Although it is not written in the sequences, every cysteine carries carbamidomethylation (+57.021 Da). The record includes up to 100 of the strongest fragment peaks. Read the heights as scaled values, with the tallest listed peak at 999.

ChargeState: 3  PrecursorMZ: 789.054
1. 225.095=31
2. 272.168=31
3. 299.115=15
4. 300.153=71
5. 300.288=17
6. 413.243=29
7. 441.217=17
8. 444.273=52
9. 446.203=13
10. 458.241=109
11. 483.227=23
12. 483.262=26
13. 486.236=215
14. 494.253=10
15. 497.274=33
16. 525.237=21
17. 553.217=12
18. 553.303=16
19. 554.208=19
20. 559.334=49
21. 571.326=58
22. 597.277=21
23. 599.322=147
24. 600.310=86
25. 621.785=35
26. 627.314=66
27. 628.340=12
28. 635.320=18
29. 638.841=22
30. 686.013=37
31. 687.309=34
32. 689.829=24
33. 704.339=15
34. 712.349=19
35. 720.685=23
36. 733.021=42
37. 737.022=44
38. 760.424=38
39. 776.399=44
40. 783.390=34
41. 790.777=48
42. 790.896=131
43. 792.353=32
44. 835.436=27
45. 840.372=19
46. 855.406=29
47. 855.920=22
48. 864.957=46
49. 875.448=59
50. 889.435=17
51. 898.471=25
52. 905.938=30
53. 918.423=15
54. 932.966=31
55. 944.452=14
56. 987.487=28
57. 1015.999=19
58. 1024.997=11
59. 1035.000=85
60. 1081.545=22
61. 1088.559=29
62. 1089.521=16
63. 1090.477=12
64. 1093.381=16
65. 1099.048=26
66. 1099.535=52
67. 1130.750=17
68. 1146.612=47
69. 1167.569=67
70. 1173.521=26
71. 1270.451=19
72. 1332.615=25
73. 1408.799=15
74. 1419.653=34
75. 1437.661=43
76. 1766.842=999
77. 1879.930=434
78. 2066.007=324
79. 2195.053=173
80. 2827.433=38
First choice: GLEWIGEIYHSGSTNYNPSLK, near certain, 99%
Molecular formula: C107H157N27O34
Calculated mass: 2364.1386 Da
Explained intensity: 60%
Cleavages seen: 9 of 20
Protein match: Immunoglobulin heavy variable 4-4 (IGHV4-4, A0A075B6R2)
Position in protein: 64-84
Neutral mass: 2364.140 Da
Annotated peaks:
y16: 1766.842
y17: 1879.930
y18: 2066.007
b4: 486.236
y19: 2195.053
b5: 599.322
y14^2: 790.896
a4: 458.241
b3: 300.153
y11: 1167.569
a5: 571.326
int(IGEI): 413.243
y15^2: 855.406
y7: 835.436
b8: 898.471
y19-NH3^2: 1089.521
y18-NH3^2: 1024.997

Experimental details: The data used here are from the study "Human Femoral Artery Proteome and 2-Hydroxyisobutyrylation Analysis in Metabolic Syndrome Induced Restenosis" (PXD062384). The origin of the sample is Homo sapiens. Proteins were subjected to digestion with trypsin. Acquisition instrument: timsTOF Pro. Fragment peaks have been charge-reduced to 1+ wherever their charge could be determined.